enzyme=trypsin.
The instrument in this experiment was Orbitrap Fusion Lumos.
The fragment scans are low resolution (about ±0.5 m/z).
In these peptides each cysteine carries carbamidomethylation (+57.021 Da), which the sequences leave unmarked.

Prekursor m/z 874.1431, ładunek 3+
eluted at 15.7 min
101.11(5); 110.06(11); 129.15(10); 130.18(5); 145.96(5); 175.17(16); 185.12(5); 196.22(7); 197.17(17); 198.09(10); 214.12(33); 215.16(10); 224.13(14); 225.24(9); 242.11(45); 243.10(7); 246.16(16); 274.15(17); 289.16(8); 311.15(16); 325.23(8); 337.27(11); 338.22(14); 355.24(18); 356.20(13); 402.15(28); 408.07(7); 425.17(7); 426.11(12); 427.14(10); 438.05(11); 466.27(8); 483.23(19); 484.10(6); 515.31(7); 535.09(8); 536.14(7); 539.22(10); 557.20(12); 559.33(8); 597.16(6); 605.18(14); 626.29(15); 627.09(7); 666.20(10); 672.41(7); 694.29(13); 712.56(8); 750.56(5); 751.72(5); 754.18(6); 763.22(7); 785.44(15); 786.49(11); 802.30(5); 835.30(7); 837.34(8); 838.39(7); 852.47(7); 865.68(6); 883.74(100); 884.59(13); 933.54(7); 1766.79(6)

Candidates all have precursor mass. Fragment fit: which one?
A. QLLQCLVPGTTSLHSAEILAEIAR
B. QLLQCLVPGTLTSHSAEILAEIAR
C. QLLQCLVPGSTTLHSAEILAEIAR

Candidate C.

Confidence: 99%
Fragment matches: a1 101.11, imm. H 110.06, y1 175.17, a2 214.12, b2-18 224.13, b2 242.11, y2 246.16, b3-17 338.22, b3 355.24, b4-17 466.27, b4 483.23, b4+i 484.10, y16^3 557.20, y5 559.33, y11^2 605.18, b5-17 626.29, b5-17+i 627.09, y6 672.41, y13^2 712.56, y14^2 763.22, y7 785.44, y17^2 883.74